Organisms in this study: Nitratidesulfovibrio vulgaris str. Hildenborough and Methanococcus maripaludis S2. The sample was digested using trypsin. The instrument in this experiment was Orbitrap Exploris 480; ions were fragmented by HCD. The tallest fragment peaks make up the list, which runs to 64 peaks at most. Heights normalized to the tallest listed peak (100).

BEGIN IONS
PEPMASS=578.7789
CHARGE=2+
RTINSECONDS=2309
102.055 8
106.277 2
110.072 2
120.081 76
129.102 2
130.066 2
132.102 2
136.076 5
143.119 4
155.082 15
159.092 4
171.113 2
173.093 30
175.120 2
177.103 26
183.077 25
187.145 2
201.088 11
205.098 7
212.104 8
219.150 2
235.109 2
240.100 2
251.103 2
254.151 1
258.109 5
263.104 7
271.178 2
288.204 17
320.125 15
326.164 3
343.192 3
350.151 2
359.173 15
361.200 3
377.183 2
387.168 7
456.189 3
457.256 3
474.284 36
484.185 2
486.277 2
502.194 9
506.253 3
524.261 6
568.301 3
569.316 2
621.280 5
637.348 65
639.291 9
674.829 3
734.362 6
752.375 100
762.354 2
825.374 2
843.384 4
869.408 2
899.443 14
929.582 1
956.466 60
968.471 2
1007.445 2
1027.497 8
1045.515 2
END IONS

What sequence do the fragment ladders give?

Converting the precursor at m/z 578.7789 (2+) to neutral mass gives 1155.543 Da.

y series | from C-terminus | start H2O + H+ (19.018):
y1 132.102: +113.084 = L/I
y2 288.204: +156.102 = R
y3 474.284: +186.080 = W
y4 637.348: +163.064 = Y
y5 752.375: +115.027 = D
y6 899.443: +147.068 = F
y7 956.466: +57.023 = G
y8 1027.497: +71.031 = A
Delta mass, final y ion to intact peptide (MH+): 129.05 = E

From the N-terminus, the b series, with one proton (1.007) as its origin:
b2 201.088: +200.081 = a gap (could be A + E, or C + P, in either order)
b3 258.109: +57.021 = G

The match is EAGFDYWRL (calculated mass 1155.535 Da). Note that the steps do not separate L from I.

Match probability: 99%
Assignments:
102.055: a1
120.081: imm(F)
132.102: y1
136.076: imm(Y)
159.092: imm(W)
173.093: a2
177.103: int(GF-28)
183.077: b2-18
201.088: b2
205.098: int(GF)
235.109: int(FD-28)
240.100: b3-18
258.109: b3
263.104: int(FD)
271.178: y2-17
288.204: y2
320.125: int(GFD)
343.192: int(WR)
350.151: int(YW)
387.168: b4-18
457.256: y3-17
474.284: y3
502.194: b5-18
506.253: int(YWR)
621.280: int(DYWR)
637.348: y4
734.362: y5-18
752.375: y5
899.443: y6
956.466: y7
1007.445: b8-18
1027.497: y8